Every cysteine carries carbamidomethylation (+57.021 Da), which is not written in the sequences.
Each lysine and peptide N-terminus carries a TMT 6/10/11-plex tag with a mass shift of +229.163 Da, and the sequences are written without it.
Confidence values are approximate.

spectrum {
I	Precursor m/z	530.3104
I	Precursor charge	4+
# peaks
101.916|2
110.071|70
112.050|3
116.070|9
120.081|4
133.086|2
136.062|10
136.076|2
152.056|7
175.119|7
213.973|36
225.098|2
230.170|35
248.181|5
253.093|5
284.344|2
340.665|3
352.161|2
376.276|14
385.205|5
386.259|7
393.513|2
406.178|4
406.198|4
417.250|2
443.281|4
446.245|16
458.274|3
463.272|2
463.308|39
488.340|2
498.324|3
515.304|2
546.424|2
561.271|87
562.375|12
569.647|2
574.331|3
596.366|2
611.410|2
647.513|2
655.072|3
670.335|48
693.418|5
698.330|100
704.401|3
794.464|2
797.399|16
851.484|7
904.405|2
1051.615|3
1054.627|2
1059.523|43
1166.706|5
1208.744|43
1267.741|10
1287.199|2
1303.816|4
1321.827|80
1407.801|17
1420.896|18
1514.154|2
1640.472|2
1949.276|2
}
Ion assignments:
| m/z | ion |
|---|---|
| 376.28 | y1 |
| 463.31 | y2 |
| 562.38 | y3 |
| 693.42 | y4 |
| 794.46 | y5 |
| 851.48 | y6 |
| 1208.74 | y7 |
| 1321.83 | y8 |
| 1420.90 | y9 |
| 446.25 | b2 |
| 561.27 | b3 |
| 698.33 | b4 |
| 797.40 | b5 |
| 1267.74 | b7 |
| 596.37 | y7-NH3++ |
| 1303.82 | y8-H2O |
| 340.67 | b4-H2O++ |
| 1407.80 | b9-H2O |
| 704.40 | b9-H2O++ |
| 670.34 | a4 |
| 225.10 | internal-DH-CO |
| 253.09 | internal-DH |
| 352.16 | internal-DHV |
| 110.07 | imm(H) |
| 230.17 | cleaved tag |
Interpretation: TDDHVIKGTMVSK, probability 0.99
Theoretical neutral mass: 2117.2123 Da
Error: +0.1 ppm
Intensity explained: 76%
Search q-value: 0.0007
Species: Homo sapiens
Measured neutral mass: 2117.212 Da
Order taken from the database: T1-D2

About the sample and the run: The sample analysed here came from Homo sapiens. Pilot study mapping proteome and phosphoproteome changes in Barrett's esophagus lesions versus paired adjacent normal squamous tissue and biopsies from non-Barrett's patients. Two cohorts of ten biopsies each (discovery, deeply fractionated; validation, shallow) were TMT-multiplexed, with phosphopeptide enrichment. The sample: material: esophageal biopsy; multiplexed: Barrett's esophagus, paired adjacent normal and non-Barrett's control biopsies. Digested with trypsin. The experiment used Q Exactive HF-X as its mass spectrometer. The peak lists were processed by MaxQuant, which moves fragments of known charge to their 1+ m/z.